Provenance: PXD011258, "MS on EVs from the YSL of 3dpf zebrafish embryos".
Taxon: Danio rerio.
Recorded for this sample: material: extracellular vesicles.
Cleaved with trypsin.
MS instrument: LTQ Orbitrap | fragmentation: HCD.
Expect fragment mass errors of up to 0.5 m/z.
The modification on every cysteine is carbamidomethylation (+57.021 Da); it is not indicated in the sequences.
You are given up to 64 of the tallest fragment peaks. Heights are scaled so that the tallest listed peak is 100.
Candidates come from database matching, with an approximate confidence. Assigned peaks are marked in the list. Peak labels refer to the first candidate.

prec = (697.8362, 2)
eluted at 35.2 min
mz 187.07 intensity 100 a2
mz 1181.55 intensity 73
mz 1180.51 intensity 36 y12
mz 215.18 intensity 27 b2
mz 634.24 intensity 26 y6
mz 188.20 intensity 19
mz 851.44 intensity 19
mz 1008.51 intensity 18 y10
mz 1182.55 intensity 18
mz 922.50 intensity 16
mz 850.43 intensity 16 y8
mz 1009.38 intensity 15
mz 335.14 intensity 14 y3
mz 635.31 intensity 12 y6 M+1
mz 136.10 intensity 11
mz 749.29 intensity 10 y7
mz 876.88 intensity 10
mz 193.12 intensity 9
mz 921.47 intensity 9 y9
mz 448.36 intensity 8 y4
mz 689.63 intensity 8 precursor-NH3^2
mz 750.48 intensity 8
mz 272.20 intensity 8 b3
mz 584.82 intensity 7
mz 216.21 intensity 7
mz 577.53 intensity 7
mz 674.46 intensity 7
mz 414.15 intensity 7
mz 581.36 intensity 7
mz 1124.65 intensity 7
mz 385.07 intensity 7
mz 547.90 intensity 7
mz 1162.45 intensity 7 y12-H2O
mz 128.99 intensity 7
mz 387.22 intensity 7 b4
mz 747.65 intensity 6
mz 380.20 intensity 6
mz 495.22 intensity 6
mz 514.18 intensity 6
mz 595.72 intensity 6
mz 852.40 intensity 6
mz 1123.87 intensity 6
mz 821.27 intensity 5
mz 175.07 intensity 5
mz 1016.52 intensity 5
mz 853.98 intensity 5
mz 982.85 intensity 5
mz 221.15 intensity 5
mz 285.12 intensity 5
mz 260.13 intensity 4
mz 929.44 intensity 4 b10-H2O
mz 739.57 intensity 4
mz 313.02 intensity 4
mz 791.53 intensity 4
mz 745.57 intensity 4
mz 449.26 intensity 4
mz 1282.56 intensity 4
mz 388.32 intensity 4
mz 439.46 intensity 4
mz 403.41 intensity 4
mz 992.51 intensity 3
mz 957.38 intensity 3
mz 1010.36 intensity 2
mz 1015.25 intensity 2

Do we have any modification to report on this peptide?
No.

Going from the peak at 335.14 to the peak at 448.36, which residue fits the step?
gap=113.22; residue=leucine or isoleucine (L/I); residue mass=113.08

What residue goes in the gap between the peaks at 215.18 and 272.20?
Taking the difference yields 57.02, in agreement with glycine (G), residue mass 57.02.

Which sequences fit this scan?
TLGDSATDGEITSK
Estimated confidence: very strong, 99%